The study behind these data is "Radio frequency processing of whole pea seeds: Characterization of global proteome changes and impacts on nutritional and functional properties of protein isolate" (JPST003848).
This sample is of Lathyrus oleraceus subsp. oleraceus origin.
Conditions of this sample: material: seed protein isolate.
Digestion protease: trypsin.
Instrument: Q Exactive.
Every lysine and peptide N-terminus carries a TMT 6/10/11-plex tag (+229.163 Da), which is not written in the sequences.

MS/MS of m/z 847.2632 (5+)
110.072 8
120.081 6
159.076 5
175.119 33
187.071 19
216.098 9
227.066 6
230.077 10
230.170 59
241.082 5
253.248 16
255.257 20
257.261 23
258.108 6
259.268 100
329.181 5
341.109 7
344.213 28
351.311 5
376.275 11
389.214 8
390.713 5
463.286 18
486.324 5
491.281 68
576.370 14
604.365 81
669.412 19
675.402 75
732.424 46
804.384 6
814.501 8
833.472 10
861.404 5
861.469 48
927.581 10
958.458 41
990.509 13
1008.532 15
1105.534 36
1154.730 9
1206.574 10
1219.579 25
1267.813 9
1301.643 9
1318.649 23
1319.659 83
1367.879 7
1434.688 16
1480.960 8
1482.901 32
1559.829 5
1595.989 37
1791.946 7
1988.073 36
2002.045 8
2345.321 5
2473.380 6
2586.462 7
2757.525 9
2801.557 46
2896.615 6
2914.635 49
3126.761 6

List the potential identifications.
- NFLAGEEDNVISQIQKPVKDLTFPGSAQEVDR (confidence 99%)

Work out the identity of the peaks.
120.081: Imm-F | 159.076: internal SA | 175.119: y1 | 187.071: internal GE | 216.098: internal SQ | 230.077: internal DN | 230.170: tag ion | 258.108: internal QE | 329.181: internal ISQ | 344.213: b1 | 389.214: y3 | 463.286: a2 | 486.324: internal QK | 491.281: b2 | 576.370: a3 | 604.365: b3 | 669.412: internal PVKD | 675.402: b4 | 732.424: b5 | 804.384: y7 | 833.472: a6 | 861.404: y8 | 861.469: b6 | 958.458: y9 | 990.509: b7 | 1105.534: b8 | 1206.574: y11 | 1219.579: b9 | 1318.649: b10 | 1319.659: y12 | 1434.688: y13 | 1791.946: y14 | 1988.073: y16 | 2345.321: y17 | 2473.380: y18 | 2586.462: y19 | 2801.557: y21 | 2896.615: b20-NH3 | 2914.635: y22

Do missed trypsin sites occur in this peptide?
The chain stayed uncut after K19, which makes 1.

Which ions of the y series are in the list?
y1, y3, y7, y8, y9, y11, y12, y13, y14, y16, y17, y18, y19, y21 and y22.